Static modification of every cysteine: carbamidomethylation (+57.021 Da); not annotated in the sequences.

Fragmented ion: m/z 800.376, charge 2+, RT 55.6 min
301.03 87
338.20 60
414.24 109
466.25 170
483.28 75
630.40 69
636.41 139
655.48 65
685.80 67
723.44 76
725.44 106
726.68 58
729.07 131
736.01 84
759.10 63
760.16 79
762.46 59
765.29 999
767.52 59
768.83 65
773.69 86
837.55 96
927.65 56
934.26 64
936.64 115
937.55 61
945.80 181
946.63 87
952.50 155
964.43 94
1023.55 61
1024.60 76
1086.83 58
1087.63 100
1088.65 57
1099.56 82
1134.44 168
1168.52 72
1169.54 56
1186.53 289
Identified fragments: 338.20 (y2); 466.25 (y3); 636.41 (y5); 723.44 (y6); 837.55 (y7); 952.50 (y8); 1099.56 (y9); 1186.53 (y10); 685.80 (y12²⁺); 301.03 (b3); 414.24 (b4); 964.43 (b9); 1134.44 (b11); 1168.52 (y10-H2O); 483.28 (b5-H2O); 630.40 (b6-H2O)
First choice: [Formyl]-NSAISFDNSGIQYR
Conf.: more likely than not, 75%
Alternative assignments: NS[Formyl]AISFDNSGIQYR [less likely, 10%]; none of these [less likely, 15%]
Same sequence; the site is what is uncertain.

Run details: The study's record names Mus musculus and Rattus norvegicus. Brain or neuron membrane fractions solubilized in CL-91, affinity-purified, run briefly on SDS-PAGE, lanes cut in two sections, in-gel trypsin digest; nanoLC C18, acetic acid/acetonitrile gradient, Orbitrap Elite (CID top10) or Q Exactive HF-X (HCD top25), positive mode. Recorded for this sample: material: brain membrane fraction; treatment: affinity purification with anti-GBRG2; method: Orbitrap Elite, CID top10. Proteolytic enzyme: trypsin. Low-resolution MS/MS; allow 0.5 m/z on fragment masses.